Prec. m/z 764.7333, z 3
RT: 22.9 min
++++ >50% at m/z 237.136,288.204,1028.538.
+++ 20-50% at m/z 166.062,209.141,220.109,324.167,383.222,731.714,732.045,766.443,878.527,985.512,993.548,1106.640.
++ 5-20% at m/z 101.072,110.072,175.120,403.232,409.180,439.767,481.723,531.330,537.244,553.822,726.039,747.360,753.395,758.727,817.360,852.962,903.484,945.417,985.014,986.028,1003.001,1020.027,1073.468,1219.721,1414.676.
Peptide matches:
- VHSYTNDQQILDLPHKDLR (confidence 99%)
PTMs: none | Elemental formula: C100H158N30O32 | Theoretical neutral mass: 2291.1658 Da | Precursor neutral mass: 2291.178 Da | Peptide ends: one end was not made by the enzyme | Order taken from the database: N6-D7, P14-H15
Peak annotations: imm(Q) 101.072; imm(H) 110.072; y1 175.120; a2 209.141; b2 237.136; y2 288.204; b3 324.167; y6 2+ 383.222; y3 403.232; b7 2+ 409.180; y7 2+ 439.767; y4 531.330; b9 2+ 537.244; y9 2+ 553.822; y18 3+ 731.714; y18 3+ iso1 732.045; prec-H2O 3+ 758.727; b7 817.360; y14 2+ 852.962; y7 878.527; y15 2+ 903.484; b8 945.417; y16 2+ 985.014; y16 2+ iso1 985.512; y8 993.548; b17 2+ 1003.001; y17-NH3 2+ 1020.027; y17 2+ 1028.538; b9 1073.468; y9 1106.640; y10 1219.721; b12 1414.676

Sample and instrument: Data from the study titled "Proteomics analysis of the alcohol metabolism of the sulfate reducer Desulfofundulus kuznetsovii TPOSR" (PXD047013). The analysed material came from Desulfofundulus sp. TPOSR. Sample details: strain: TPOSR (DSM 110707); genome: GCF_011393055.1; material: cells; treatment: lactate (20 mM) as electron donor; time: mid-exponential phase. enzyme=trypsin. Instrument: Orbitrap Exploris 480, HCD.